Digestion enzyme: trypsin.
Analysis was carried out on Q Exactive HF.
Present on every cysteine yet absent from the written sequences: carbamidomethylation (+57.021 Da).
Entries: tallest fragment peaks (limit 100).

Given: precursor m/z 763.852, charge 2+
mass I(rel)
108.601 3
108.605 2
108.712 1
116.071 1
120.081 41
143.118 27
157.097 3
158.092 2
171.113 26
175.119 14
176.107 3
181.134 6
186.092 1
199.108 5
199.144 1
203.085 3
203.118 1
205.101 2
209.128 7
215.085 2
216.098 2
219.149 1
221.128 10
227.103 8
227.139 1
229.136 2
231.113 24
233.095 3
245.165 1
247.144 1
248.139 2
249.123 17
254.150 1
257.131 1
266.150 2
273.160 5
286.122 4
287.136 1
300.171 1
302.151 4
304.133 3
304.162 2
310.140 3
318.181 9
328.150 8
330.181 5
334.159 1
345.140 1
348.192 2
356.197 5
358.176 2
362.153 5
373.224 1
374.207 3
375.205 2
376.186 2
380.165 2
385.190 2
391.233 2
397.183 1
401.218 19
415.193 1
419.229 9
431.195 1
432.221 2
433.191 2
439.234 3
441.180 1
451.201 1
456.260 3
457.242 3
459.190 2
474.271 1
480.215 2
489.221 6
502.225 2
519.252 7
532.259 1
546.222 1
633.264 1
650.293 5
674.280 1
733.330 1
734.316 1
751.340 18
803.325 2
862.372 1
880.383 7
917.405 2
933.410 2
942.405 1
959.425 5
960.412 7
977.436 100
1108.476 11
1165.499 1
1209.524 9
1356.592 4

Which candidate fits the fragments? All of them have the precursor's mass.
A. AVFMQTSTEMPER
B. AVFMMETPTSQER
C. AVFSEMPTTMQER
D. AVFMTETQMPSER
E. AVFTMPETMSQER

E, which is AVFTMPETMSQER. Ion types: b and y; matched: 8 for A, 8 for B, 7 for C, 8 for D and 15 for E.

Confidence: very high
What each peak is: immonium F 120.08 | a2 143.12 | y1-NH3 158.09 | b2 171.11 | y1 175.12 | internal PE-CO 199.11 | internal TM-CO 205.10 | internal TM-H2O 215.09 | internal SQ 216.10 | internal VF-CO 219.15 | internal FT-CO 221.13 | internal PE 227.10 | internal FT-H2O 231.11 | internal TM 233.10 | internal VF 247.14 | internal FT 249.12 | y2-NH3 287.14 | b3-H2O 300.17 | y2 304.16 | internal PET-H2O 310.14 | b3 318.18 | internal PET 328.15 | internal VFT-H2O 330.18 | internal SQE 345.14 | internal VFT 348.19 | internal FTM-H2O 362.15 | internal FTM 380.17 | a4 391.23 | b4-H2O 401.22 | y3-NH3 415.19 | b4 419.23 | y3 432.22 | internal TMPE 459.19 | y8-H2O++ 480.22 | y8++ 489.22 | y4-NH3 502.23 | y4 519.25 | b5-H2O 532.26 | internal PETMS 546.22 | y5-NH3 633.26 | y5 650.29 | internal PETMSQ 674.28 | y6-H2O 733.33 | y6-NH3 734.32 | y6 751.34 | y7-H2O 862.37 | y7 880.38 | y8-H2O 959.43 | y8-NH3 960.41 | y8 977.44 | y9 1108.48 | y10 1209.52 | y11 1356.59